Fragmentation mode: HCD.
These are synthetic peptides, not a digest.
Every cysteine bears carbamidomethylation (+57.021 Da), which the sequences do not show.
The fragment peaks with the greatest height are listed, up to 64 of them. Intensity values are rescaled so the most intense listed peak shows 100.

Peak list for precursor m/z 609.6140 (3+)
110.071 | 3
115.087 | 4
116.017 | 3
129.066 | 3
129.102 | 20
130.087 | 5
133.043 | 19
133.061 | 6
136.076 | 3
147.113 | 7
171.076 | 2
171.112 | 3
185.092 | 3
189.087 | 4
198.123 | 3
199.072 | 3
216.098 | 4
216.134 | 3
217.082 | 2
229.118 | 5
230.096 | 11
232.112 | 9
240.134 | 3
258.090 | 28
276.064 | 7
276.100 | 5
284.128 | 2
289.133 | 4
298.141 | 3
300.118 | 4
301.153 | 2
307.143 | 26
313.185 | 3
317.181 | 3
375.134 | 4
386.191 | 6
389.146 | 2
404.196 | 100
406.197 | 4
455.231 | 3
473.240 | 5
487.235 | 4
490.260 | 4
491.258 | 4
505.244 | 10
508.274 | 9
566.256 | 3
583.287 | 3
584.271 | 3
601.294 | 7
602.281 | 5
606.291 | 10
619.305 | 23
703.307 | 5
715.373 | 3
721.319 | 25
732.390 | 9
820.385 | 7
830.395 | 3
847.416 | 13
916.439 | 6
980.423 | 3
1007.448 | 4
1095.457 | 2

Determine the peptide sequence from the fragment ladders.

Given a precursor m/z of 609.6140 and a charge of 3+, the neutral mass equals 1825.820 Da.

y series, read from the C-terminus, starting from water plus a proton (19.018):
y1 147.113: +128.095 = K
y2 307.143: +160.030 = C(+57.02)
y3 404.196: +97.053 = P
y4 505.244: +101.048 = T
y5 606.291: +101.047 = T
y6 721.319: +115.028 = D
y7 820.385: +99.066 = V
y8 980.423: +160.038 = C(+57.02)
Step from the final y ion to the whole peptide (MH+): 846.40 = an unread stretch

b series | from N-terminus | start H+ (1.007):
b2 216.134: +215.127 = perhaps K + S (order unknown)
b3 317.181: +101.047 = T
b? 619.305: +302.124 = an unread stretch
b? 732.390: +113.085 = L/I
b? 847.416: +115.026 = D
b? 1007.448: +160.032 = C(+57.02)

Sequence with mass gaps: <215.127>T<302.124>LDCVDTTPCK. L is written for L/I.

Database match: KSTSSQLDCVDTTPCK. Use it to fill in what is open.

The gap of 215.127 is KS, calculated 215.127.
The gap of 302.124 is SSQ, calculated 302.123.
Total: 1825.819 Da calculated, 1825.820 Da from the precursor.

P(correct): 99%
Peak identities:
* 129.102 = y1-H2O
* 130.087 = y1-NH3
* 133.043 = imm(C(cam))
* 147.113 = y1
* 171.076 = ST-H2O internal
* 189.087 = ST internal
* 198.123 = b2-H2O
* 199.072 = DT-H2O internal
* 216.098 = SQ internal
* 216.134 = b2
* 217.082 = DT internal
* 229.118 = LD internal
* 230.096 = PC-CO internal
* 258.090 = PC internal
* 276.064 = DC internal
* 289.133 = y2-H2O
* 301.153 = b6-H2O 2+
* 307.143 = y2
* 317.181 = b3
* 375.134 = DCV internal
* 389.146 = LDC internal
* 404.196 = y3
* 473.240 = b5-H2O
* 487.235 = y4-H2O
* 505.244 = y4
* 601.294 = b6-H2O
* 602.281 = b6-NH3
* 606.291 = y5
* 619.305 = b6
* 703.307 = y6-H2O
* 721.319 = y6
* 732.390 = b7
* 820.385 = y7
* 830.395 = b8-NH3
* 847.416 = b8
* 980.423 = y8
* 1007.448 = b9